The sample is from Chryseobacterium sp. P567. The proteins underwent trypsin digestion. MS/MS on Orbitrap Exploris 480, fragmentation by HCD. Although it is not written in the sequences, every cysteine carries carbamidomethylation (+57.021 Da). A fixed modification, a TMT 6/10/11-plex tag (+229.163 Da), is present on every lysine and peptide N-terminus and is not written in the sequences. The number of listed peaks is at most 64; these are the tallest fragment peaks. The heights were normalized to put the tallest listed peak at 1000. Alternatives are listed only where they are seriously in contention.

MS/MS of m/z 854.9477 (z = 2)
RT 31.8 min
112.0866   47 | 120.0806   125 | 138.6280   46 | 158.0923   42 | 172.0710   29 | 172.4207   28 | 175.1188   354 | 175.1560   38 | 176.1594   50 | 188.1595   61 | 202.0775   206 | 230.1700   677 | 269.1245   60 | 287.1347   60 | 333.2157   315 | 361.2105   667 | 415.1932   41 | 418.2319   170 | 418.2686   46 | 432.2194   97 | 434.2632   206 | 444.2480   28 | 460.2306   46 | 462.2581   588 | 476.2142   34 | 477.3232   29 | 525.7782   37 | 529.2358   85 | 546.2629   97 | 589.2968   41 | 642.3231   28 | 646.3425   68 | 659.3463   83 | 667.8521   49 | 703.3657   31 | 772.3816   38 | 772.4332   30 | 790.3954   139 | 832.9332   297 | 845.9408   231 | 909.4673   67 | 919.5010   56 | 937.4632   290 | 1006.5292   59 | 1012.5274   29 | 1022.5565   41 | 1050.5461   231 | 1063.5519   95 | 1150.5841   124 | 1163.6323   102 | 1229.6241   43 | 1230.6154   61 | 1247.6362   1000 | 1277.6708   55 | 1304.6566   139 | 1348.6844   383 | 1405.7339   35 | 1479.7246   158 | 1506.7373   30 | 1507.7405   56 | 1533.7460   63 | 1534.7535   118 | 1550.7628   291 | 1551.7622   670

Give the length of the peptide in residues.
Residue count: 14.

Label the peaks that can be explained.
1247.6362 = y12; 230.1700 = tag ion; 361.2105 = b1; 462.2581 = b2; 1348.6844 = y13; 175.1188 = y1; 333.2157 = a1; 937.4632 = b7; 1050.5461 = b8; 845.9408 = p-H2O++; 434.2632 = a2; 790.3954 = b6; 120.0806 = imm F; 1150.5841 = y11; 1163.6323 = b9; 546.2629 = y5; 432.2194 = y4; 1063.5519 = y10; 529.2358 = y5-NH3; 659.3463 = y6; 646.3425 = b4; 909.4673 = a7; 1230.6154 = y12-NH3; 287.1347 = y2-NH3; 1006.5292 = y9; 919.5010 = y8; 1277.6708 = b10; 112.0866 = imm R-NH3; 1229.6241 = y12-H2O; 158.0923 = y1-NH3; 1022.5565 = a8; 589.2968 = int(PSGSFI); 415.1932 = y4-NH3; 772.3816 = b6-H2O; 1405.7339 = b12; 476.2142 = int(PSGSF); 703.3657 = b5; 772.4332 = y7; 172.0710 = int(NG); 642.3231 = y6-NH3; 444.2480 = b2-H2O

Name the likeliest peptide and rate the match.
MTPSGSFIINGAER
Certainty: 99%

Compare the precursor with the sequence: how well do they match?
The expected m/z is 854.9481, making the error -0.5 ppm.

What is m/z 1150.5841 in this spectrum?
The peak at m/z 1150.5841 comes from y11, that is, the last 11 residues (SGSFIINGAER), charge 1+.

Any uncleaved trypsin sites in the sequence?
Zero.